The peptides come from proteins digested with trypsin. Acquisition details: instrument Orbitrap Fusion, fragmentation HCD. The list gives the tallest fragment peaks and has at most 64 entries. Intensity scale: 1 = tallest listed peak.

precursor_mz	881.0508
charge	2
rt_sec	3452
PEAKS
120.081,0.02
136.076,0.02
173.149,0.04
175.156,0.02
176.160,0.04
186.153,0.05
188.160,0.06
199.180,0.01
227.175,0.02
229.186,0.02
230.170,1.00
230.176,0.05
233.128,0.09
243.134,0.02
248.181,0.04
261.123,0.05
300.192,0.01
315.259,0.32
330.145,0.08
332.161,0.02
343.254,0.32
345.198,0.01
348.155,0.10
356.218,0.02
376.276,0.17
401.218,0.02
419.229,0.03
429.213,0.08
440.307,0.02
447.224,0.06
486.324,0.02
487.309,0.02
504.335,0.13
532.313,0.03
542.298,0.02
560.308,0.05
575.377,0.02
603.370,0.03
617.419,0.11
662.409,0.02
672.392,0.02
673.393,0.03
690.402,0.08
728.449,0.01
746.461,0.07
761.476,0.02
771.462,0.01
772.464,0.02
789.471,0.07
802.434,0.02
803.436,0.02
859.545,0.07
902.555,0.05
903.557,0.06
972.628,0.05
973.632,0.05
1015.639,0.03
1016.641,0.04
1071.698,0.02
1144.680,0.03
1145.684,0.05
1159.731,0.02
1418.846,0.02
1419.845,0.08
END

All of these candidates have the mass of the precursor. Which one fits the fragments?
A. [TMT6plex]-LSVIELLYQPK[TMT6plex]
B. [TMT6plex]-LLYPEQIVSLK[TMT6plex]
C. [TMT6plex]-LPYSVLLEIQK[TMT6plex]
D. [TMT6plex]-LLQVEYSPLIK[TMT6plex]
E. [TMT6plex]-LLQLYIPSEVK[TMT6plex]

C
Totals of matched b and y ions: 3 for A, 3 for B, 16 for C, 3 for D and 4 for E.

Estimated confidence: 0.99
Interpreted peaks:
136.076	immonium Y
230.170	tag ion
300.192	internal SVL
315.259	a1
330.145	internal PYS-18
343.254	b1
348.155	internal PYS
356.218	internal LLE
376.276	y1
440.307	b2
447.224	internal PYSV
486.324	y2-18
487.309	y2-17
504.335	y2
560.308	internal PYSVL
575.377	a3
603.370	b3
617.419	y3
662.409	a4
672.392	b4-18
673.393	internal PYSVLL
690.402	b4
728.449	y4-18
746.461	y4
761.476	a5
771.462	b5-18
789.471	b5
859.545	y5
902.555	b6
972.628	y6
973.632	y6 M+1
1015.639	b7
1071.698	y7
1144.680	b8
1418.846	y10